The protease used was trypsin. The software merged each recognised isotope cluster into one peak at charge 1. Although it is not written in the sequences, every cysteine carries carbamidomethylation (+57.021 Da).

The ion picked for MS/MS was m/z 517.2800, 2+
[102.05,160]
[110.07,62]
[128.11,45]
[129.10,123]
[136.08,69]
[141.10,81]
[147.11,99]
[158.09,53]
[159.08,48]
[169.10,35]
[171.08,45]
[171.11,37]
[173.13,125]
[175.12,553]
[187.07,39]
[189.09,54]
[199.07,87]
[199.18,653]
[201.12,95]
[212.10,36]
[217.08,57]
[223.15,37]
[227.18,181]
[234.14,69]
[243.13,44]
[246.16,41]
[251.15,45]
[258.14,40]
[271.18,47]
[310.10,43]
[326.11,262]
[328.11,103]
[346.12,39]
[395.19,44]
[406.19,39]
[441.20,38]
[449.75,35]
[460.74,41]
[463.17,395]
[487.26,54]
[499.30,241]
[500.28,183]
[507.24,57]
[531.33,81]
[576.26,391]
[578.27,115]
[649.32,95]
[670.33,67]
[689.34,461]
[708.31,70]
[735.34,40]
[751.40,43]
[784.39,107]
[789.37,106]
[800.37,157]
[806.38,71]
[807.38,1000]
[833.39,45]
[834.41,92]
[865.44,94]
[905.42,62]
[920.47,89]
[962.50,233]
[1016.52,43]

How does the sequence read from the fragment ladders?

Precursor at m/z 517.2800 and 2+, hence neutral mass 1032.545 Da.

y-ion ladder, read starting at the C-terminus, from H2O plus a proton (19.018):
y1 147.11: +128.09 = K
y2 234.14: +87.03 = S
y4 406.19: +172.05 = a mass that would fit D + G
y5 507.24: +101.05 = T
y6 578.27: +71.03 = A
y7 649.32: +71.05 = A
y9 807.38: +158.06 = a mass that would fit A + S, or G + T
y10 920.47: +113.09 = L/I
From the final y ion to the whole peptide (MH+): 113.08 = L/I

What the steps support is LL{158.06}AAT{172.05}SK; they leave the rest open. Leu and Ile weigh the same, so both are written L.

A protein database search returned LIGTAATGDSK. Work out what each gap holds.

Gap 158.06 -> GT (158.069)
Gap 172.05 -> GD (172.048)
Its calculated mass is 1032.545 Da, and the precursor gives 1032.545.

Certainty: 99%
Ion assignments:
  807.38 y9
  199.18 a2
  227.18 b2
  129.10 y1-H2O
  578.27 y6
  789.37 y9-H2O
  147.11 y1
  649.32 y7
  920.47 y10
  234.14 y2
  507.24 y5
  395.19 y9-H2O²⁺
  460.74 y10²⁺
  406.19 y4